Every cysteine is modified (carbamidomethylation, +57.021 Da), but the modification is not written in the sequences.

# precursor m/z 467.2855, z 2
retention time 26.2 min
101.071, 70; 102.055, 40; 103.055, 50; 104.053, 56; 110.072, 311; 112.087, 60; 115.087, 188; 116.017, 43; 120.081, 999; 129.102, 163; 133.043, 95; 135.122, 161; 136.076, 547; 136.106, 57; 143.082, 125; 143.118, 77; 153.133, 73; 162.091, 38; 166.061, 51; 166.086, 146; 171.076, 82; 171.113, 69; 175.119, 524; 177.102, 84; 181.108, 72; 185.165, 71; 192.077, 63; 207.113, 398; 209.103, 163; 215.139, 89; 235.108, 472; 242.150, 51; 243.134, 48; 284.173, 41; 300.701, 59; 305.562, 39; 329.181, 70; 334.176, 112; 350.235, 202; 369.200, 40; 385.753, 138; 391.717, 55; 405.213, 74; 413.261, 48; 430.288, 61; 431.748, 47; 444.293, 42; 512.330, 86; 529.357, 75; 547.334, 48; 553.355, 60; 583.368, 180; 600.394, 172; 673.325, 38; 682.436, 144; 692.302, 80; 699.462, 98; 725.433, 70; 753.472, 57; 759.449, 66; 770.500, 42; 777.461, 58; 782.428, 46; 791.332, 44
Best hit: YAVAVVRR - almost certain, 99%
Mods: none
Calculated monoisotopic mass: 932.5556 Da
Matched intensity: 48%
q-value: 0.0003
Protein match: Melanotransferrin (Meltf, Q9R0R1)
Location: 108-115
Peak identities: 112.09 = immonium R-17, 136.08 = immonium Y, 143.12 = int. AV-28, 171.11 = int. AV, 175.12 = y1, 207.11 = a2, 235.11 = b2, 242.15 = int. AVA, 300.70 = y5^2, 334.18 = b3, 350.24 = y6^2, 385.75 = y7^2, 405.21 = b4, 413.26 = y3-17, 430.29 = y3, 512.33 = y4-17, 529.36 = y4, 583.37 = y5-17, 600.39 = y5, 682.44 = y6-17, 699.46 = y6, 753.47 = y7-17, 759.45 = b7, 770.50 = y7

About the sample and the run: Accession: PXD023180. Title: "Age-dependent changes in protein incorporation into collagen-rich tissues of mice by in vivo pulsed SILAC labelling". Derived from Mus musculus. Conditions of this sample: treatment: pulsed SILAC heavy lysine diet. For digestion, trypsin was used. Fragmentation type: HCD.